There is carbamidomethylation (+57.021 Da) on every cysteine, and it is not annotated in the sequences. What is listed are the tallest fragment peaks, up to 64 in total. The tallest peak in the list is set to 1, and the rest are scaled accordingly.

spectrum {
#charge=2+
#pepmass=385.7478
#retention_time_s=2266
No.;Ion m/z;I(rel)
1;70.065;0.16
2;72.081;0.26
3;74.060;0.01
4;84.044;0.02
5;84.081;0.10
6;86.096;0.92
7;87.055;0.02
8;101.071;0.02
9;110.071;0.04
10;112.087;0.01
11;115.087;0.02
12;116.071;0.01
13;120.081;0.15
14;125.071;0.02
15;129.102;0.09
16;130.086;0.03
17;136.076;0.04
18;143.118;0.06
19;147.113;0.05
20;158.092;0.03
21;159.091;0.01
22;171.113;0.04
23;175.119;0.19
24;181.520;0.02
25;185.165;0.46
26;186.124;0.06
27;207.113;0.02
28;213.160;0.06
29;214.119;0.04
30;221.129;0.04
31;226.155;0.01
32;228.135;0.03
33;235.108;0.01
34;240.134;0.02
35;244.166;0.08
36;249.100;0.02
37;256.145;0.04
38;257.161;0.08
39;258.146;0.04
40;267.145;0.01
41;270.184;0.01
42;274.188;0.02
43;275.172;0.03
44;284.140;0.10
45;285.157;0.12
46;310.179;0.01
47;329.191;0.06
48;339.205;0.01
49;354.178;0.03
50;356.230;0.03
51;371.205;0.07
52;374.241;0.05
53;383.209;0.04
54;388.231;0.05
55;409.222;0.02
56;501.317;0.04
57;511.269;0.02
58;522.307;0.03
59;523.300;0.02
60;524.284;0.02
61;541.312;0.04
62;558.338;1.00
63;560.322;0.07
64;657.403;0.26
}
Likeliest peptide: LVGINVR
Est. probability: 99%
Modified residues: none; Error: +0.0 ppm; Matched intensity: 70%; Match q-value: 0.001; Precursor neutral mass: 769.481 Da; Residues the ladder does not order: none
Ions assigned: 72.081 = immonium V, 86.096 = immonium L/I, 87.055 = immonium N, 112.087 = immonium R-NH3, 143.118 = int GI-CO, 158.092 = y1-NH3, 171.113 = int GI, 175.119 = y1, 185.165 = a2, 186.124 = int NV-CO, 213.160 = b2, 214.119 = int NV, 228.135 = int IN, 257.161 = y2-NH3, 270.184 = b3, 274.188 = y2, 285.157 = int GIN, 371.205 = y3-NH3, 388.231 = y3, 501.317 = y4, 541.312 = y5-NH3, 558.338 = y5, 657.403 = y6

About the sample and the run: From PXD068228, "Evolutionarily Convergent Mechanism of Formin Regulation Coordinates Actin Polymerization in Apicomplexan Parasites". Species sampled: Toxoplasma gondii ME49. The sample: strain: ME49; extract: in-gel tryptic digest. The protein sample was treated with trypsin for digestion. The mass spectrometer was Orbitrap Eclipse.